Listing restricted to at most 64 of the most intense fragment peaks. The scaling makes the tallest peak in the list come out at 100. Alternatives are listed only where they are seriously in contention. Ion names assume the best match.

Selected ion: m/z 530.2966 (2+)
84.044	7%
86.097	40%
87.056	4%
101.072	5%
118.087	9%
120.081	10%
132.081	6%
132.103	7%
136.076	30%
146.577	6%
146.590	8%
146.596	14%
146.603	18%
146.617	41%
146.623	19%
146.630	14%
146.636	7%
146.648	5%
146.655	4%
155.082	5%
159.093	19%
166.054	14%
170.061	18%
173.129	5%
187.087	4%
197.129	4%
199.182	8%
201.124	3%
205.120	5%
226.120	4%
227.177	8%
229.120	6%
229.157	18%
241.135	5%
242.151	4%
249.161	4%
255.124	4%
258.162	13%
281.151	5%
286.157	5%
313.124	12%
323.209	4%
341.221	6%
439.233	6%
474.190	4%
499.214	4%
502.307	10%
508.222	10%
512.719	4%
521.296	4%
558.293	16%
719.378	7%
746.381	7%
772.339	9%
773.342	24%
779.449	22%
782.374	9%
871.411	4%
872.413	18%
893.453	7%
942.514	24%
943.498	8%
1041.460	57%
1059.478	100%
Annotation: y1 at 118.09; y2 at 281.15; y6 at 719.38; b2 at 242.15; b3 at 341.22; b7 at 779.45; b8 at 942.51; b3-H2O at 323.21; a1 at 101.07; precursor-H2O++ at 521.30; int PVNQ at 439.23; Q-NH3 immonium at 84.04; L/I immonium at 86.10; N immonium at 87.06; Y immonium at 136.08
What it could be:
1) QLVPVNQYV, about even

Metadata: Organism of origin: Homo sapiens. Experimental condition: run type: fraction series; strain: SK-N-MC expressing HLA-A*02:01; material: cells; health: Ewing sarcoma; treatment: untreated; extract: HLA class I peptides (bb7.2 immunoprecipitation); fraction: 1. No protease digestion was performed before the peptides were measured. Spectrometer: Orbitrap Fusion.